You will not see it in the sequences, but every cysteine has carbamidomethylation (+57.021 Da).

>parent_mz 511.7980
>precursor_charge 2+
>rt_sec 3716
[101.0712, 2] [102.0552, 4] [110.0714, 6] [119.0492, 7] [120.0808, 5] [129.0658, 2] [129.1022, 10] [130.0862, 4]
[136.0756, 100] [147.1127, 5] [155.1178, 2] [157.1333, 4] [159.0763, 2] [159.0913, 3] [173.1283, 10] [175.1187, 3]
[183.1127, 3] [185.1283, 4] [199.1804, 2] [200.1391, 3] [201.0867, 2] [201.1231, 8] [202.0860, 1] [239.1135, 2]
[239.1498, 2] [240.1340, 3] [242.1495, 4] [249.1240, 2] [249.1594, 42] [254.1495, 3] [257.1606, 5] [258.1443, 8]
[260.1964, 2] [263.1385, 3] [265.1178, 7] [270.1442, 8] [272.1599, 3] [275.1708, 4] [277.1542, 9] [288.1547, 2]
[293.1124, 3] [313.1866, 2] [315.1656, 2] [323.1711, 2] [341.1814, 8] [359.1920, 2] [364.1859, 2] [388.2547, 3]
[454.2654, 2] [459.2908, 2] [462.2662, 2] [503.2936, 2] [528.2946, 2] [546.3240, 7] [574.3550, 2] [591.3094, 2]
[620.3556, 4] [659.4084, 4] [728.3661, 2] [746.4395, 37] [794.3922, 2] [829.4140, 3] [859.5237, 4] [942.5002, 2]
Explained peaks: 147.1127 = y1 +K, 275.1708 = y2 +Q, 388.2547 = y3 +L, 459.2908 = y4 +A, 546.3240 = y5 +S, 659.4084 = y6 +L, 746.4395 = y7 +S, 859.5237 = y8 +L, 277.1542 = b2 +YL, 364.1859 = b3 +S, 129.1022 = y1-H2O, 130.0862 = y1-NH3, 257.1606 = y2-H2O, 258.1443 = y2-NH3, 249.1594 = a2, 157.1333 = internal AL-CO, 159.0763 = internal SA, 173.1283 = internal LS-CO, 183.1127 = internal LS-H2O, 185.1283 = internal AL, 201.1231 = internal LS, 242.1495 = internal LQ, 254.1495 = internal LSA-H2O, 270.1442 = internal SLS-H2O, 272.1599 = internal LSA, 288.1547 = internal SLS, 313.1866 = internal ALQ, 359.1920 = internal SLSA, 101.0712 = imm. Q, 136.0756 = imm. Y
Proposed sequence: YLSLSALQK, 99%
Modified residues: none | Molecular formula: C47H79N11O14 | Calculated monoisotopic mass: 1021.5808 Da | Error: +0.6 ppm | Intensity explained: 75% | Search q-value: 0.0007 | Measured neutral mass: 1021.581 Da

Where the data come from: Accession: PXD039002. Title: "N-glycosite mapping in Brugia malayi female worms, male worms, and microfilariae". Taxon: Brugia malayi. Enzymatic digestion was performed using trypsin. Acquisition: HCD on Q Exactive.